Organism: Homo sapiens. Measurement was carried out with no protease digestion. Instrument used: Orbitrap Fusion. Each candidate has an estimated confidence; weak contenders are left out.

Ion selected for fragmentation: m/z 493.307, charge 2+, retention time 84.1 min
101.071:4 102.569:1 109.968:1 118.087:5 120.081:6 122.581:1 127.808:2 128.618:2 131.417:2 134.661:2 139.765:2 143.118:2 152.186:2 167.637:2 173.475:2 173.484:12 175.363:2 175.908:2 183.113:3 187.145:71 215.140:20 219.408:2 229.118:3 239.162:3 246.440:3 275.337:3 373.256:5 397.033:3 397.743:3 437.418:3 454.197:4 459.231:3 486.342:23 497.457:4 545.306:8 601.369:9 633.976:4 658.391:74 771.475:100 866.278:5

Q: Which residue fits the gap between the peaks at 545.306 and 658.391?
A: Here the gap is 113.085, a match for leucine or isoleucine (L/I) with its residue mass of 113.084.

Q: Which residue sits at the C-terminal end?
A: Valine (V)

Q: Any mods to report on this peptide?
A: No reportable modification.

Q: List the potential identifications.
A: TLSSRILPV - fairly high, 85%; else LTLLGDVVR - very low, 10%
More than one peptide fits the precursor and some of the fragments.

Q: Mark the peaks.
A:
118.087,y1
187.145,a2
215.140,b2
545.306,b5
658.391,b6
771.475,b7

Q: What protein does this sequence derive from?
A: Tryptase gamma (TPSG1, Q9NRR2), residues 136 to 144.